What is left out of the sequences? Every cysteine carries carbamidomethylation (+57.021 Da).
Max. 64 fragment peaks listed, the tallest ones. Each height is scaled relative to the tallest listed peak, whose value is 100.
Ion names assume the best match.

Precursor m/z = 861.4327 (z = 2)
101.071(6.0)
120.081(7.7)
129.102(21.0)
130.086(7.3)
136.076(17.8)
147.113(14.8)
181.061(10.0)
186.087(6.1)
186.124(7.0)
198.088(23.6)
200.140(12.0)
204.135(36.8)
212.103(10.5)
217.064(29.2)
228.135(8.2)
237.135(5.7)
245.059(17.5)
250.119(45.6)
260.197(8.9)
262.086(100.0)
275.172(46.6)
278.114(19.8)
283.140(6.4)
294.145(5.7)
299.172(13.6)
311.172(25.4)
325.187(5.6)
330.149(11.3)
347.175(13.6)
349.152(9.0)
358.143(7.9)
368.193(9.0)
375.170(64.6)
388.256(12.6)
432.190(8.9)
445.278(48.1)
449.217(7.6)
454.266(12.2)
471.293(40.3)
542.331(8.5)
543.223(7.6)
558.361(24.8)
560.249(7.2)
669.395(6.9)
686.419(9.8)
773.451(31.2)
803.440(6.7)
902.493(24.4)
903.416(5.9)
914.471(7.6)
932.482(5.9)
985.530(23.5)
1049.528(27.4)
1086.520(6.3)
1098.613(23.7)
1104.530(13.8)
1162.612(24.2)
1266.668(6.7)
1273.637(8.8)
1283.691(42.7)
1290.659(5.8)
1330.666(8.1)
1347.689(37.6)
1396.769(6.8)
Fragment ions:
147.113: y1 +K
204.135: y2 +G
275.172: y3 +A
388.256: y4 +L
445.278: y5 +G
558.361: y6 +L
686.419: y7 +Q
773.451: y8 +S
902.493: y9 +E
1049.528: y10 +M[Oxidation]
1162.612: y11 +L
1290.659: y12 +Q
1347.689: y13 +G
262.086: b2 +M[Oxidation]N
375.170: b3 +I
432.190: b4 +G
560.249: b5 +Q
129.102: y1-H2O
130.086: y1-NH3
186.124: y2-H2O
669.395: y7-NH3
985.530: y10-CH4SO
1098.613: y11-CH4SO
1273.637: y12-NH3
1283.691: y13-CH4SO
1330.666: y13-NH3
1396.769: y14-CH4SO
198.088: b2-CH4SO
245.059: b2-NH3
311.172: b3-CH4SO
358.143: b3-NH3
368.193: b4-CH4SO
543.223: b5-NH3
347.175: a3
186.087: GQ internal
200.140: NI-CO internal
228.135: NI internal
299.172: IGQ internal
101.071: Q immonium
Ranked matches: {"M[Oxidation]NIGQLM[Oxidation]ESQLGLAGK": "almost certain, 99%"}
Molecular formula: C71H124N20O25S2
Matched intensity: 73%
Bond coverage: 14 of 15
Measured neutral mass: 1720.851 Da
Order not shown by the fragments: M1-N2

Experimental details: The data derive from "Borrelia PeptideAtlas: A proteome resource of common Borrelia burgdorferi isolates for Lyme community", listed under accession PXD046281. The sample was sourced from Borreliella burgdorferi. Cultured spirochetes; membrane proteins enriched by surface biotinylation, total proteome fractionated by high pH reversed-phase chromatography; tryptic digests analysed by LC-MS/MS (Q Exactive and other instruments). Conditions of this sample: run type: fraction series; strain: B31-5A4; extract: total proteome, high pH reversed-phase fractionation; fraction: fraction 11.